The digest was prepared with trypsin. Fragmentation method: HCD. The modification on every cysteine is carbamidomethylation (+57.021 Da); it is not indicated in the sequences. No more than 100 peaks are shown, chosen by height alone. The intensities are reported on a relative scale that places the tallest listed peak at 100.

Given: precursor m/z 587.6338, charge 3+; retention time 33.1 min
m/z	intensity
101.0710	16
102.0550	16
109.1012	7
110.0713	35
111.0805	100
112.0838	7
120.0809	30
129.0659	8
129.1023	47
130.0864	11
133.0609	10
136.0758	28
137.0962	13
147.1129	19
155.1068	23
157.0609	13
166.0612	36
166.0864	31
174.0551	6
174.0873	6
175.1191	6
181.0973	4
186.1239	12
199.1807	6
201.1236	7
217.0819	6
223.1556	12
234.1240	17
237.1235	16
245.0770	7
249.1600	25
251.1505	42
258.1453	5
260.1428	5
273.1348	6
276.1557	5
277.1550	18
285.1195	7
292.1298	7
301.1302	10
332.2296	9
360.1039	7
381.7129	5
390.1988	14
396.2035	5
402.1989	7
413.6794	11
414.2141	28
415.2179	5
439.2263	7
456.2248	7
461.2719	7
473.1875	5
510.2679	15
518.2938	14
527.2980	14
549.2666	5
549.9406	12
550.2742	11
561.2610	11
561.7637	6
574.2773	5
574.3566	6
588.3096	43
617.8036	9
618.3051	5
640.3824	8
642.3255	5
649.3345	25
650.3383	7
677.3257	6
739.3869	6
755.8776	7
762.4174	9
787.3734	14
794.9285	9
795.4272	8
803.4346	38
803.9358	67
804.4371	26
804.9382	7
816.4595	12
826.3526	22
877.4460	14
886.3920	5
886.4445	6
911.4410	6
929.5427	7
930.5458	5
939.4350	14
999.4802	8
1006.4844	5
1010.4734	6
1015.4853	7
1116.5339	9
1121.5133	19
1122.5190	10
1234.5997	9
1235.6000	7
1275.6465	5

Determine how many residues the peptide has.
A total of 14 residues.

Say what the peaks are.
129.10 y1-H2O, 251.15 b2, 110.07 imm(H), 136.08 imm(Y), 414.21 b3, 649.33 y5, 147.11 y1, 1121.51 y9, 102.06 imm(E), 877.45 y7, 518.29 y4, 527.30 b4, 390.20 y3, 549.94 y13^3+, 223.16 a2, 561.26 y9^2+, 130.09 y1-NH3, 550.27 y13^3+ isotope, 1122.52 y9 isotope, 1234.60 y10, 617.80 y10^2+, 762.42 y6, 640.38 b5, 999.48 b8, 439.23 y7^2+, 1235.60 y10 isotope, 650.34 y5 isotope, 360.10 internal N[Deamidated]ED, 755.88 y12^2+, 561.76 y9^2+ isotope, 381.71 y6^2+, 396.20 b3-H2O, 258.15 y2-H2O, 473.19 internal LN[Deamidated]ED, 1006.48 y8, 276.16 y2, 618.31 y10^2+ isotope, 415.22 b3 isotope

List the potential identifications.
- IHYLLN[Deamidated]EDIMKNEK 99%